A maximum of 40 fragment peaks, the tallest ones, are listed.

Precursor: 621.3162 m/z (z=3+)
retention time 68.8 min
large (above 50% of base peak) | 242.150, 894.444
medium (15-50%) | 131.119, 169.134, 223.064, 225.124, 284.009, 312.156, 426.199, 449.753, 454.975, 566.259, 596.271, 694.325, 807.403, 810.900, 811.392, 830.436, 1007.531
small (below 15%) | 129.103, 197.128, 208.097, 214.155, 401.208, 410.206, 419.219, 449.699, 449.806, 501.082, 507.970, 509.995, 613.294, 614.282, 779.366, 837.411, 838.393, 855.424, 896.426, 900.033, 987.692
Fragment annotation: 419.219 -> y(4); 566.259 -> y(5); 694.325 -> y(6); 807.403 -> y(7); 894.444 -> y(8); 1007.531 -> y(9); 810.900 -> y(15)++; 242.150 -> b(2); 855.424 -> b(8); 129.103 -> y(1)-H2O; 401.208 -> y(4)-H2O; 830.436 -> y(8)-CH4SO; 225.124 -> b(2)-NH3; 837.411 -> b(8)-H2O; 838.393 -> b(8)-NH3; 214.155 -> a(2); 169.134 -> int(PV-CO); 197.128 -> int(PV); 312.156 -> int(PVD); 426.199 -> int(PVDN); 614.282 -> int(PVDNST)
Call: LQPVDNSTISLQM[Oxidation]GTNK (prob. 0.90)
Chemical formula: C77H132N22O29S
Monoisotopic mass: 1860.9251 Da
Error: +0.9 ppm
Matched intensity: 65%
Protein's organism: Homo sapiens

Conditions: Organism: Homo sapiens. Which fragmentation method? HCD.